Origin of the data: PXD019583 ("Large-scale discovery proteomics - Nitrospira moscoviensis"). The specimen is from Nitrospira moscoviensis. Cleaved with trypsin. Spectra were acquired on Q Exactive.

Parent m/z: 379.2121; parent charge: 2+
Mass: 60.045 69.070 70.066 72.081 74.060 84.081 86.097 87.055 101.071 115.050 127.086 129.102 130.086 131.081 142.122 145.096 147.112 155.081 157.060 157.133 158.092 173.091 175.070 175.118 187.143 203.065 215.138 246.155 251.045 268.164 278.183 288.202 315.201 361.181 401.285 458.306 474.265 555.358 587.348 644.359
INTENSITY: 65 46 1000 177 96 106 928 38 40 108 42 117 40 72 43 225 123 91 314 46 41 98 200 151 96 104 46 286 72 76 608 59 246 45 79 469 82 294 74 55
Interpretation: SDPGLLR
Confidence in the match: very strong
Modifications: none
Chemical formula: C32H56N10O11
Monoisotopic mass: 756.4130 Da
Precursor mass error: -4.4 ppm
Share of listed intensity explained: 61%
Backbone bonds with an ion: 5 of 6
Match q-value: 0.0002
Protein: Uncharacterized protein (NITMOv2_3826, A0A0K2GGX9)
Residues whose order the peaks leave open: S1-D2
Fragment annotation: 60.045: a1, 70.066: imm P, 86.097: imm L/I, 127.086: internal PG-CO, 155.081: internal PG, 158.092: y1-NH3, 175.070: a2, 175.118: y1, 203.065: b2, 268.164: internal PGL, 278.183: y5^2+, 288.202: y2, 401.285: y3, 458.306: y4, 555.358: y5